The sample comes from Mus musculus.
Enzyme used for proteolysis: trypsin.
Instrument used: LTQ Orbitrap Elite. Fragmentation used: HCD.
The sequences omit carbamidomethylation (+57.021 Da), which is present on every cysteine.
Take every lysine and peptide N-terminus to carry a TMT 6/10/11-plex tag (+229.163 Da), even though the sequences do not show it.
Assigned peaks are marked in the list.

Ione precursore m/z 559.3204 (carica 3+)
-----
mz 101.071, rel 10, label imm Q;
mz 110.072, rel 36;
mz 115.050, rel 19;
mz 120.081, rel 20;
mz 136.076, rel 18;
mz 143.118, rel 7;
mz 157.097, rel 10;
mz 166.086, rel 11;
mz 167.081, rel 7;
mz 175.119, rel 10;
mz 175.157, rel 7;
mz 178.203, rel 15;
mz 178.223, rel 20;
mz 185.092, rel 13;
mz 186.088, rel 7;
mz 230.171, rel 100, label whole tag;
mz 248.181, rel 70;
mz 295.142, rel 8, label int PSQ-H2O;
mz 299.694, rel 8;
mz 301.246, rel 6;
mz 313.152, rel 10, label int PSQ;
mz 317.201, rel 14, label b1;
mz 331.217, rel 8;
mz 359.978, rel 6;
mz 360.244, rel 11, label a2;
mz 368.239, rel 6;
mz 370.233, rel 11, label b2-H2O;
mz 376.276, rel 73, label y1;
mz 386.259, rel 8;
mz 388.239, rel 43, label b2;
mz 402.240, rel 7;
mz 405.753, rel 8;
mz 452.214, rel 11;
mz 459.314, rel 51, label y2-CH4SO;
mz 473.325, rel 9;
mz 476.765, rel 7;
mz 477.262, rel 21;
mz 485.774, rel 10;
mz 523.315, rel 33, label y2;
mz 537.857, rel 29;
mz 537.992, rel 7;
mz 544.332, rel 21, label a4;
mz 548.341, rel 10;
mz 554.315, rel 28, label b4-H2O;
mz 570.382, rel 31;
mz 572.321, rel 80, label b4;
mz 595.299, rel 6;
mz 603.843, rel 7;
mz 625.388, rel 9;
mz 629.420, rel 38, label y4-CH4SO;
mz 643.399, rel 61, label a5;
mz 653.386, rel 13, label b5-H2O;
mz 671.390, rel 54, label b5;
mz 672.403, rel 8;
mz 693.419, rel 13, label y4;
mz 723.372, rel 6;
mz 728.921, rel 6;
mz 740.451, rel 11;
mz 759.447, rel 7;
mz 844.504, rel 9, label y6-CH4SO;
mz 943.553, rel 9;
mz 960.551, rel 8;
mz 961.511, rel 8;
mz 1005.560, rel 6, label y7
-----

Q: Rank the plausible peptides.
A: SAPSVPSQGLM(+15.99)K
Match confidence: 0.99